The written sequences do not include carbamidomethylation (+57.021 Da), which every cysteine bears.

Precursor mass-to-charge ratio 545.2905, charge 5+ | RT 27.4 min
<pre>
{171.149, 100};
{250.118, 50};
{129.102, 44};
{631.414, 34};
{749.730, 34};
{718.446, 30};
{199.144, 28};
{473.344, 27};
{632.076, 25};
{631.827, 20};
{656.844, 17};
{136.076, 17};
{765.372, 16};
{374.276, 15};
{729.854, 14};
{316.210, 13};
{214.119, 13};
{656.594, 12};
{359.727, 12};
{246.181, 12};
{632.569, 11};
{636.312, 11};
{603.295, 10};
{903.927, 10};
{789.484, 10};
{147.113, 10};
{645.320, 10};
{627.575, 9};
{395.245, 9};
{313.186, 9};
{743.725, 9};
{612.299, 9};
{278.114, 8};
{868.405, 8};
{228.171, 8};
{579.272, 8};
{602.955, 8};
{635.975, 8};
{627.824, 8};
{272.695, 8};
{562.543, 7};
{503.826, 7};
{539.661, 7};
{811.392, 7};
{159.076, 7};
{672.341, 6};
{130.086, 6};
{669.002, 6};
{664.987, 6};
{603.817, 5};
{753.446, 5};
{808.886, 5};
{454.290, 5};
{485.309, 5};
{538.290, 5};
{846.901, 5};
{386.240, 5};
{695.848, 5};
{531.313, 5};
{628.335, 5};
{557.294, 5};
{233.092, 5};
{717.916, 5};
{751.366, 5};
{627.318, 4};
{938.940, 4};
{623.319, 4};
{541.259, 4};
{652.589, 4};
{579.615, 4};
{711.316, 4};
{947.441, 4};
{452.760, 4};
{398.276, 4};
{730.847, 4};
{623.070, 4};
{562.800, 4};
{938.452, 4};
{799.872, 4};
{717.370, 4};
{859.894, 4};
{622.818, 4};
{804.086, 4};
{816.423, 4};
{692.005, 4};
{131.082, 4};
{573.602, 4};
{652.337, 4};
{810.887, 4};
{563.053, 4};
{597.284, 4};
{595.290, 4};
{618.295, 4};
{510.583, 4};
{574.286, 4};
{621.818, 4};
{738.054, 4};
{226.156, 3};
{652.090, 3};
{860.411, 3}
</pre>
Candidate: VVNYPKDNKRKMDETDASSAVKVK
Probability: 99%
Modifications: none | Molecular formula: C116H196N34O39S | Precursor error: +1.5 ppm | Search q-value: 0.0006 | Protein match: TAR DNA-binding protein 43 (TARDBP, Q13148) | Position in protein: 74-97 | Precursor neutral mass: 2721.416 Da | Specificity: one end was not made by the enzyme | Residues the ladder does not order: P5-D7, N8-T15
Fragment ions: 147.113 [y_1]; 246.181 [y_2]; 374.276 [y_3]; 473.344 [y_4]; 272.695 [y_5++]; 631.414 [y_6]; 316.210 [y_6++]; 718.446 [y_7]; 359.727 [y_7++]; 789.484 [y_8]; 395.245 [y_8++]; 452.760 [y_9++]; 749.730 [y_20+++]; 804.086 [y_21+++]; 199.144 [b_2]; 313.186 [b_3]; 816.423 [b_7]; 645.320 [b_16+++]; 669.002 [b_17+++]; 129.102 [y_1-H2O]; 130.086 [y_1-NH3]; 228.171 [y_2-H2O]; 386.240 [y_8-H2O++]; 171.149 [a_2]; 131.082 [int. AS-CO]; 159.076 [int. AS]; 214.119 [int. VN]; 226.156 [int. PK]; 250.118 [int. NY-CO]; 278.114 [int. NY]; 398.276 [int. AVKV]; 136.076 [immonium Y]

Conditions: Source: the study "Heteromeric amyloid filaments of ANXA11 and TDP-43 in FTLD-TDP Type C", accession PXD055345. The sample was prepared from Homo sapiens. The sample: material: prefrontal cortex, sarkosyl-insoluble filament extract; clinical group: FTLD-TDP type C; extract: sarkosyl-insoluble, chymotrypsin digest; fraction: 3. Protease: chymotrypsin. Instrument: Q Exactive Plus, HCD.